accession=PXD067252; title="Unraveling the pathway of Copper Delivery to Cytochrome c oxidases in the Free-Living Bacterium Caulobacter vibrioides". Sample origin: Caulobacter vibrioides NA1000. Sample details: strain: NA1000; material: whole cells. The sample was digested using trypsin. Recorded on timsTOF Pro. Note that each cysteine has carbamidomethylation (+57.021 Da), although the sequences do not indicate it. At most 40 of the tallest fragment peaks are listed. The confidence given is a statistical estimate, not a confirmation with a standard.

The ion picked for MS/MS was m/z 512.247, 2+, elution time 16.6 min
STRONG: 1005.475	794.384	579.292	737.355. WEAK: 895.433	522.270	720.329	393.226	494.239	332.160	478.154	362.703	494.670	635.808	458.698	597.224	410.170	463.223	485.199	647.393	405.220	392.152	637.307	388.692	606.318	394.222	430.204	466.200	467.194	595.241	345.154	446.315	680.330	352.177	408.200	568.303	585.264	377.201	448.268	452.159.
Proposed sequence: QTGGTGQ[Deamidated]FAR [0.99]
Modifications: deamidation on Q7; Calculated mass: 1022.4781 Da; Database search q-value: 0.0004; Protein match: Elongation factor G (fusA, B8H414); Neutral mass: 1022.479 Da; Residues whose order the peaks leave open: G4-T5, F8-R10
Ion assignments: {"y6-NH3^2": 332.16, "y8-H2O^2": 388.69, "y3": 393.23, "b6-NH3": 485.20, "y4": 522.27, "y5": 579.29, "y7-NH3": 720.33, "y7": 737.36, "y8": 794.38, "y9": 895.43}